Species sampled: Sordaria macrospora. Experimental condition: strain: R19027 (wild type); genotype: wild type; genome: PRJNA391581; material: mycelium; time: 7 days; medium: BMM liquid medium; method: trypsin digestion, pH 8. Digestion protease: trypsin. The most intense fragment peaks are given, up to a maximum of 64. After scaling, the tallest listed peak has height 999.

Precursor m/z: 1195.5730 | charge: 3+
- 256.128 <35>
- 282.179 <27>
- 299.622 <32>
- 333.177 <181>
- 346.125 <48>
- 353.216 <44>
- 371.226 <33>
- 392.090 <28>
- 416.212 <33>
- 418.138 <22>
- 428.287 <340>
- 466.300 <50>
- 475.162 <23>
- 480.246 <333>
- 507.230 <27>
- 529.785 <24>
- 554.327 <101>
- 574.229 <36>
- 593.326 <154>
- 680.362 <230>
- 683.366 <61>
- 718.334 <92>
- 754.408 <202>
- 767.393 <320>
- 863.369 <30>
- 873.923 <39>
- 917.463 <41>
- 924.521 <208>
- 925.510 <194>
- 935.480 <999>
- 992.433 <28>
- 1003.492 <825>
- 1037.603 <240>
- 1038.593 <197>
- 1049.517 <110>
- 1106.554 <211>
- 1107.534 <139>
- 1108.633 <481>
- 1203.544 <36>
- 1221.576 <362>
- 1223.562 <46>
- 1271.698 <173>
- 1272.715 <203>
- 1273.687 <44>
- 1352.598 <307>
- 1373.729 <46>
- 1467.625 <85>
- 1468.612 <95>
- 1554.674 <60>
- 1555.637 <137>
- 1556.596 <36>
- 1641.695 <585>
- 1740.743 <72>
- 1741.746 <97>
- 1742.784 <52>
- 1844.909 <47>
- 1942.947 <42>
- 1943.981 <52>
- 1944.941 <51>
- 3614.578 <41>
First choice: not identified
Observed mass: 3583.697 Da
A peptide near this m/z would explain some peaks: KASEGPLAGILAYTEDEVVSSDMNGNPASSIFDAK (3+), giving y3 (333.18), b4 (416.21), y4 (480.25), y5 (593.33), y6 (680.36), b8 (754.41), y7 (767.39), b10 (924.52), y9 (935.48), b11 (1037.60), y11 (1106.55), b12 (1108.63), b13 (1271.70)